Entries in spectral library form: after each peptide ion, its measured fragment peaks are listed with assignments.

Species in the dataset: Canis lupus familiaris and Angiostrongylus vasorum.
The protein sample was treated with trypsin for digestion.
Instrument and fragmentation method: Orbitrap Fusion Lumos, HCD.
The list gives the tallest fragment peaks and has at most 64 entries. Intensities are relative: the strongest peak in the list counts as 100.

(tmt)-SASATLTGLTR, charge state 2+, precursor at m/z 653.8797
120.0806  20%
148.0966  16%
158.0921  19% = y1-17
175.1187  100% = y1
178.2755  11%
178.2821  19%
188.1594  8%
230.1700  88% = intact tag
249.1228  7%
259.1400  10% = y2-17
269.1244  15%
273.2123  16%
287.1350  15%
289.2070  7% = a1
301.1177  13%
301.2072  22%
317.2019  13% = b1
358.2286  12%
434.2035  12%
459.2764  15%
487.2715  88% = y10-17(2+)
546.3079  11% = b4
552.2778  10%
562.3073  17%
572.3608  11%
600.3557  42%
604.2725  9%
621.2992  44%
632.3300  8%
632.3679  16%
645.3383  25%
645.3771  15%
647.3564  24% = b5
659.3925  9%
669.3787  8%
687.3878  42%
704.4139  8%
708.3320  15%
756.4094  41%
760.4418  9% = b6
813.4308  13%
821.4160  27%
829.4617  8%
839.4470  13%
857.4571  38%
918.5090  11% = b8
919.5150  17% = y9
991.5634  9%
1007.4800  42%
1032.5979  8%
1077.5869  7%
1078.5160  40%
1078.5938  15%
1106.6039  7%
1132.5339  13%
1135.5398  17%
1148.6244  9%
1149.5520  47%
1149.6320  30%
1150.5521  67%
1150.6321  38%
1152.5634  64%
1152.6426  22%
1153.5605  66%
Probability correct: 0.99

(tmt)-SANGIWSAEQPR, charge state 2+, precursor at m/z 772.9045
101.0593  16%
145.4685  8%
148.0958  42%
158.0916  13% = y1-17
159.0910  15% = imm W
166.3226  9%
175.1178  38% = y1
176.0186  8%
178.2775  91%
188.1586  12%
202.4243  8%
205.4705  8%
217.1171  12%
222.1326  8%
230.1687  82% = intact tag
255.1435  46% = y2-17
269.6559  8%
272.1703  39% = y2
289.2058  12% = a1
289.9836  8%
317.2004  33% = b1
327.1430  12%
336.6950  8%
340.1951  9%
354.1657  9%
360.2429  12% = a2
365.1920  13%
366.1756  12%
400.2281  45% = y3
419.1899  9%
429.7361  15%
499.7627  10%
502.2796  22% = b3
548.3959  10%
559.3001  53% = b4
640.2651  10%
644.3896  40% = a5
666.0091  10%
671.6453  10%
672.3840  72% = b5
687.3379  15% = y6
697.3306  10%
763.8962  23% = prec-18(2+)
764.3858  26% = prec-17(2+)
830.4644  11% = a6
858.4604  29% = b6
873.4152  40% = y7
927.4756  16% = b7-18
945.4927  25% = b7
986.5023  19% = y8
998.5176  11% = b8-18
1016.5319  24% = b8
1043.5188  25% = y9
1087.5787  11%
1145.5701  46% = b9
1157.5586  26% = y10
1228.5967  20% = y11
1273.6324  18% = b10
1315.6302  42%
1369.6483  14%
1372.6592  16%
1386.6688  50%
1387.6692  100%
1390.6702  52%
Probability correct: 0.99